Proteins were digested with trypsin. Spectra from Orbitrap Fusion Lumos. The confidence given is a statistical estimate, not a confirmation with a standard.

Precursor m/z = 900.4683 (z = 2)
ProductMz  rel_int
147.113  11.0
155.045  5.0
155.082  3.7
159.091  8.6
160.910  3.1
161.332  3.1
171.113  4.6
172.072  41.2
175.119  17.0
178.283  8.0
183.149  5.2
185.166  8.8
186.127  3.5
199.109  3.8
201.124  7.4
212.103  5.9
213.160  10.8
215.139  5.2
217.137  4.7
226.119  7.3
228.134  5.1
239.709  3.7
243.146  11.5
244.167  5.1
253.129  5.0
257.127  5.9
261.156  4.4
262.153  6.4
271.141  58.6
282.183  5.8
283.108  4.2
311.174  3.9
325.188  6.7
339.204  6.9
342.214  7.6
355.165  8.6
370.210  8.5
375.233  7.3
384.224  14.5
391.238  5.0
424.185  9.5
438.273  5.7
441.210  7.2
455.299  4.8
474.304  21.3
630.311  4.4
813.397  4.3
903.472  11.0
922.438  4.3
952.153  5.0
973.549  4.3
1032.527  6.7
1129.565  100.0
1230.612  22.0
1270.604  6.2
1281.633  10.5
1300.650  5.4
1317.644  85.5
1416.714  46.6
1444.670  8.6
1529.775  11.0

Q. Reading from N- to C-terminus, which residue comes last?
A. R (arginine).

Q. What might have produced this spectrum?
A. GNVIVSTPEQWDVLSR [99%]

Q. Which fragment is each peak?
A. b2-NH3 at 155.045 | imm W at 159.091 | internal-TP-CO at 171.113 | b2 at 172.072 | y1 at 175.119 | internal-VI-CO at 185.166 | internal-TP at 199.109 | internal-LS at 201.124 | internal-VI at 213.160 | a3 at 243.146 | b3-H2O at 253.129 | y2 at 262.153 | b3 at 271.141 | y3 at 375.233 | b4 at 384.224 | y4 at 474.304 | y7 at 903.472 | y9 at 1129.565 | y10 at 1230.612 | y11 at 1317.644 | y12 at 1416.714

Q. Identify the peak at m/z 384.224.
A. m/z 384.224 is labelled b4, which refers to the first 4 residues (GNVI), charge 1+.

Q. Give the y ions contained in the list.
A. y1, y2, y3, y4, y7, y9, y10, y11 and y12.

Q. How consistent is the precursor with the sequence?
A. Calc. m/z 900.4680, error +0.4 ppm.

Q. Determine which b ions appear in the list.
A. b2, b3 and b4.